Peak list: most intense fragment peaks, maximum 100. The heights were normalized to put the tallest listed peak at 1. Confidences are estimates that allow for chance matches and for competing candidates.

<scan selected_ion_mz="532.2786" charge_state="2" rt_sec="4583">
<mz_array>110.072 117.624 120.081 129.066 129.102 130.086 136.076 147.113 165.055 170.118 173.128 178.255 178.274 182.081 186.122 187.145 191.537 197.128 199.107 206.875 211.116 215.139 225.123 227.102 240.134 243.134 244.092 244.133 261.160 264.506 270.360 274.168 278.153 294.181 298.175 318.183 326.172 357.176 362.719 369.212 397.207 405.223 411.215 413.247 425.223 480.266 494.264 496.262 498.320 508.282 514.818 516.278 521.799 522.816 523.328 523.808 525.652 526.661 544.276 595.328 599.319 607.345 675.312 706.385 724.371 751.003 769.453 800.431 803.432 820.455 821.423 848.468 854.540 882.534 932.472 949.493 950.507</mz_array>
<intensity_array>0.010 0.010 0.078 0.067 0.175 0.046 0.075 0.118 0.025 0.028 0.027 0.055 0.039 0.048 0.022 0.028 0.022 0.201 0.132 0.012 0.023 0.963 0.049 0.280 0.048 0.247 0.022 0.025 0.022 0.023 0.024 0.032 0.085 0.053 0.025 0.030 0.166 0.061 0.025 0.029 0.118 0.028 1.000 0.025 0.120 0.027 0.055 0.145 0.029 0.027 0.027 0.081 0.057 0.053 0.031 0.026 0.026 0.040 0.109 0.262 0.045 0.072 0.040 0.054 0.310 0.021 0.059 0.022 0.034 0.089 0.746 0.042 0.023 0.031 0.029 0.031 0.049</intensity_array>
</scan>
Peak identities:
- y1, 147.113
- y2, 278.153
- y3, 425.223
- y4, 496.262
- y5, 595.328
- y6, 724.371
- y7, 821.423
- y7^2, 411.215
- b2, 243.134
- y1-H2O, 129.102
- y1-NH3, 130.086
- b2-H2O, 225.123
- a2, 215.139
- internal PE-CO, 199.107
- internal PE, 227.102
- internal VAF, 318.183
- internal PEV, 326.172
- internal PEVA, 397.207
- internal PEVAF, 544.276
- imm. F, 120.081
Candidate: EIPEVAFMK
P(correct): 99%
Next best: none
Molecular formula: C49H78N10O14S; Calculated monoisotopic mass: 1062.5420 Da; Share of listed intensity explained: 70%; Backbone bonds with an ion: 7 of 8; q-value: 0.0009; Taxon: Homo sapiens; Neutral mass: 1062.543 Da; Order not fixed by the main ion series: E1-I2

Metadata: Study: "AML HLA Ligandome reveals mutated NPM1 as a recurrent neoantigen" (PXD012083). The sample material stems from Homo sapiens. The study profiles HLA class I and class II (HLA-DR) ligandomes of primary acute myeloid leukemia tumor samples and two AML cell lines to look for endogenous neoantigens from recurrent shared mutations such as NPM1. Thirteen patient PBMC samples were each measured three times with complementary acquisition methods on an Orbitrap Elite, and the cell lines were measured on a Fusion Lumos. Sample details: clinical group: acute myeloid leukemia; extract: HLA-bound peptides (immunoprecipitation). Peptides analyzed as is, no protease digest. Fragmented by HCD.